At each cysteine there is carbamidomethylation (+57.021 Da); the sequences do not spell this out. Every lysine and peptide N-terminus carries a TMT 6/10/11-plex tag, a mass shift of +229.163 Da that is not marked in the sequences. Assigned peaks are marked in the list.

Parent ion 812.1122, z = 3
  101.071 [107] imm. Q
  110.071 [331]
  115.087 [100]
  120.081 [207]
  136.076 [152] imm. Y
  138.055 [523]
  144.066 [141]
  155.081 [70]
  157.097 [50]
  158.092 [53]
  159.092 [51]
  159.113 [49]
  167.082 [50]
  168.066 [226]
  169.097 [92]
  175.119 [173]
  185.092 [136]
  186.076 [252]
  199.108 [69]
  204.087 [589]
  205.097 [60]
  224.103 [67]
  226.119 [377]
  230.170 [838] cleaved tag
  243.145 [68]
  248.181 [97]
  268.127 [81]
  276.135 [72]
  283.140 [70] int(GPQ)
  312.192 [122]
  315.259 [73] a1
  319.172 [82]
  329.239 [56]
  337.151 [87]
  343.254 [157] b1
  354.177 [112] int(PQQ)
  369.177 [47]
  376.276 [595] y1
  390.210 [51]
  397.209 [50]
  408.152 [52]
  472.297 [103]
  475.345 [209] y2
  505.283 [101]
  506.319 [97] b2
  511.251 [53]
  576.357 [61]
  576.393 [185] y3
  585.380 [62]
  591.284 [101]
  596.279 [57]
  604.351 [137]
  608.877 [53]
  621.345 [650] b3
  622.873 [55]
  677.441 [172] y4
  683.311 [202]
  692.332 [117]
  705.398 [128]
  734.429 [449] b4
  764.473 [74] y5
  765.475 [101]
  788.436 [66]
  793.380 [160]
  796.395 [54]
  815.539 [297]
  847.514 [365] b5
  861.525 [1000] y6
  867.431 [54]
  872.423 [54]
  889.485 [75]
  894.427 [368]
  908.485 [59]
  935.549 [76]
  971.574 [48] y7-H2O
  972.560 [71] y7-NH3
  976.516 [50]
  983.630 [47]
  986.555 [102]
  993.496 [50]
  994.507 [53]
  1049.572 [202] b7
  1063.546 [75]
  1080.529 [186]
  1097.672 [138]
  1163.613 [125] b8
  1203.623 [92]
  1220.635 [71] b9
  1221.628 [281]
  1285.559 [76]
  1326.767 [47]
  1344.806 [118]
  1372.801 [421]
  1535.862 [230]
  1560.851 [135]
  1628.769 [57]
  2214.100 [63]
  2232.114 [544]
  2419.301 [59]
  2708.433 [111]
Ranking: {"IYDILSDNGPQQPSTTVK": 0.99}
PTMs: only the fixed ones; Chemical formula: C102[13C]8H178N24[15N]2O35; Precursor mass error: -0.4 ppm; Share of listed intensity explained: 37%; Bonds covered: 14 of 17; Protein: Erbin (ERBIN, Q96RT1); Position in protein: 883-900; Organism: Homo sapiens; Precursor neutral mass: 2433.315 Da; Order not fixed by the main ion series: S6-D7, P10-Q12

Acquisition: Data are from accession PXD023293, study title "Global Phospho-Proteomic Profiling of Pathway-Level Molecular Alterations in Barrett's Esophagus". The sample under study is from Homo sapiens. Sample conditions: material: esophageal biopsy; multiplexed: Barrett's esophagus, paired adjacent normal and non-Barrett's control biopsies. Digestion enzyme: trypsin. Analysis was carried out on Q Exactive HF-X. Peaks come from MaxQuant's processed lists, in which most multiply charged fragments are given as 1+.